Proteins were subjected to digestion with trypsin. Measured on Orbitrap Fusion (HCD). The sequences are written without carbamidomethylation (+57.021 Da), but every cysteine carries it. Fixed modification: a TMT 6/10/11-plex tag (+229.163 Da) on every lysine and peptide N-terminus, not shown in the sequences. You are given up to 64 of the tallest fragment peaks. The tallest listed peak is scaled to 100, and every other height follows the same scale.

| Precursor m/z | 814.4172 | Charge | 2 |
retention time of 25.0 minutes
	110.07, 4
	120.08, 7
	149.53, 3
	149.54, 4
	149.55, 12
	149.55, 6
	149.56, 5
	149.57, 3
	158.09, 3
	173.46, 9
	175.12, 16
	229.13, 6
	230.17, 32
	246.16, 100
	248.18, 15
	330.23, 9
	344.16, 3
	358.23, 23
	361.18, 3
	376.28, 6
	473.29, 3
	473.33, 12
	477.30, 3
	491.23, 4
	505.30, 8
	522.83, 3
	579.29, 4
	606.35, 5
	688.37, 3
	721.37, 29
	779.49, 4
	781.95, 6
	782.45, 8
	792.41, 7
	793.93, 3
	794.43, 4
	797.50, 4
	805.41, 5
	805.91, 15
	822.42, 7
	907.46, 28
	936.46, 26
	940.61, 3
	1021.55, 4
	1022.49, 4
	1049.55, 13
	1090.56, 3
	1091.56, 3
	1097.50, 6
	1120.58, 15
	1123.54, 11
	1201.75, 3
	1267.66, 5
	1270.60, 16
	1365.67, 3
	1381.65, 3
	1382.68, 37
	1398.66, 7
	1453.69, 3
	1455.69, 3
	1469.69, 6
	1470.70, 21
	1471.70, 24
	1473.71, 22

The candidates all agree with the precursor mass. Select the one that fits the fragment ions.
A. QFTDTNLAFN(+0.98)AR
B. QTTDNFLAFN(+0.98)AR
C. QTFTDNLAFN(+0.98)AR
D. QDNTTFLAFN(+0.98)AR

A.

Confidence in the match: 99%
Peak labels: {"120.08": "imm(F)", "158.09": "y1-NH3", "175.12": "y1", "229.13": "y2-NH3", "230.17": "whole tag", "246.16": "y2", "330.23": "a1", "344.16": "y3-NH3", "358.23": "b1", "361.18": "y3", "477.30": "a2", "491.23": "y4-NH3", "505.30": "b2", "579.29": "y5", "606.35": "b3", "721.37": "b4", "805.41": "prec-H2O 2+", "805.91": "prec-NH3 2+", "822.42": "b5", "907.46": "y8", "936.46": "b6", "1021.55": "a7", "1022.49": "y9", "1049.55": "b7", "1120.58": "b8", "1123.54": "y10", "1267.66": "b9", "1270.60": "y11", "1382.68": "b10"}